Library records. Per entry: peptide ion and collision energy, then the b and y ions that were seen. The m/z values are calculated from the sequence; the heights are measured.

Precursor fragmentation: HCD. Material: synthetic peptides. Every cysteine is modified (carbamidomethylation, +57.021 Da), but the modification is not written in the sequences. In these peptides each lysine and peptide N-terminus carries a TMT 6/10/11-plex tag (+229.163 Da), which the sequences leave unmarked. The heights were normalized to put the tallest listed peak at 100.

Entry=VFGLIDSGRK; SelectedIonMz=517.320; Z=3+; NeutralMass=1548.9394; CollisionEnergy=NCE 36
295.203 | 1% y3^2+
329.239 | 10% b1
338.719 | 100% y4^2+
376.276 | 8% y1
396.232 | 1% y5^2+
476.307 | 3% b2
533.328 | 7% b3
537.827 | 3% y8^2+
587.843 | 2% b9^2+
611.361 | 10% y9^2+
646.413 | 10% b4
676.430 | 1% y4
759.497 | 2% b5
874.524 | 11% b6
$$$$

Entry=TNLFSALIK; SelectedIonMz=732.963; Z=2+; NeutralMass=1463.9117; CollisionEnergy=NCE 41
331.218 | 38% b1
376.276 | 100% y1
445.261 | 73% b2
489.360 | 50% y2
558.345 | 62% b3
602.444 | 31% y3
673.481 | 23% y4
705.413 | 42% b4
760.513 | 38% y5
792.445 | 58% b5
863.482 | 73% b6
907.581 | 27% y6
976.567 | 50% b7
1020.665 | 8% y7
1089.651 | 12% b8
1134.708 | 8% y8
$$$$

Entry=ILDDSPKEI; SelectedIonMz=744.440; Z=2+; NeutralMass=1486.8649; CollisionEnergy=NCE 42
343.254 | 100% b1
456.338 | 29% b2
571.365 | 65% b3
614.371 | 16% b7^2+
618.402 | 8% y3
678.892 | 8% b8^2+
686.392 | 93% b4
715.455 | 60% y4
773.424 | 28% b5
802.487 | 51% y5
870.477 | 3% b6
917.514 | 16% y6
1032.541 | 13% y7
1145.625 | 14% y8
$$$$

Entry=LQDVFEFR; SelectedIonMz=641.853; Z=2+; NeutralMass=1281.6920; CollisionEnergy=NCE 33
175.119 | 39% y1
322.187 | 100% y2
343.254 | 26% b1
471.313 | 7% b2
586.340 | 84% b3
685.408 | 39% b4
697.367 | 54% y5
812.394 | 6% y6
832.477 | 28% b5
940.452 | 18% y7
961.519 | 87% b6
1108.588 | 16% b7
$$$$

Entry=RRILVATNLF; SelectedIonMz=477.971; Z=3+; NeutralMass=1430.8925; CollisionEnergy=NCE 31
166.086 | 13% y1
279.170 | 1% y2
469.827 | 3% b6^2+
520.351 | 7% b7^2+
577.372 | 100% b8^2+
633.914 | 8% b9^2+
1153.737 | 1% b8
$$$$

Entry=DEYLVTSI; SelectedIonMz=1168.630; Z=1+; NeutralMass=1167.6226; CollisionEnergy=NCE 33
345.197 | 18% b1
474.240 | 41% b2
637.303 | 76% b3
750.387 | 100% b4
849.456 | 61% b5
950.503 | 19% b6
1037.535 | 6% b7
$$$$

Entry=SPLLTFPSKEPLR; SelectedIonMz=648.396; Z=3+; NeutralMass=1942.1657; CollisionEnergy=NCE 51
175.119 | 76% y1
193.132 | 1% y3^2+
288.203 | 7% y2
317.202 | 96% b1
385.256 | 65% y3
414.255 | 9% b2
527.339 | 100% b3
640.423 | 38% b4
652.382 | 2% y9^2+
715.445 | 2% b9^2+
741.471 | 11% b5
871.556 | 2% y5
888.539 | 2% b6
958.588 | 5% y6
1055.641 | 20% y7
1202.709 | 5% y8
1303.757 | 5% y9
1416.841 | 2% y10
$$$$

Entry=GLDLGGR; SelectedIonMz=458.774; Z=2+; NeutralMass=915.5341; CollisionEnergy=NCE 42
175.119 | 20% y1
232.140 | 2% y2
287.192 | 14% b1
289.162 | 7% y3
400.276 | 15% b2
402.246 | 100% y4
515.303 | 63% b3
517.273 | 12% y5
628.387 | 7% b4
630.357 | 2% y6
685.408 | 4% b5
$$$$

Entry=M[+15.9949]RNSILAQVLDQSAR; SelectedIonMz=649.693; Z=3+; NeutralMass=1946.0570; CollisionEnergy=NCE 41
175.119 | 53% y1
246.156 | 8% y2
267.157 | 1% b2^2+
333.188 | 9% y3
367.694 | 8% b4^2+
424.237 | 5% b5^2+
461.247 | 100% y4
480.779 | 7% b6^2+
516.297 | 5% b7^2+
576.274 | 29% y5
580.326 | 12% b8^2+
629.861 | 5% b9^2+
689.358 | 43% y6
743.916 | 1% b11^2+
785.937 | 10% y14^2+
788.426 | 27% y7
916.485 | 11% y8
987.522 | 18% y9
1100.606 | 10% y10
1213.690 | 1% y11
1300.722 | 1% y12
1414.765 | 1% y13
$$$$

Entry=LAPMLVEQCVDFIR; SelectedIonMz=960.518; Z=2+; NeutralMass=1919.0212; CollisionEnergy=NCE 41
175.119 | 45% y1
288.203 | 8% y2
343.254 | 100% b1
414.291 | 52% b2
435.271 | 64% y3
511.344 | 5% b3
550.298 | 6% y4
642.385 | 23% b4
649.367 | 4% y5
755.469 | 24% b5
809.397 | 5% y6
854.537 | 10% b6
937.456 | 9% y7
983.580 | 7% b7
1066.499 | 7% y8
1111.638 | 2% b8
1165.567 | 5% y9
1278.651 | 6% y10
1409.692 | 2% y11
1506.744 | 11% y12
1577.781 | 6% y13
1745.917 | 1% b13
$$$$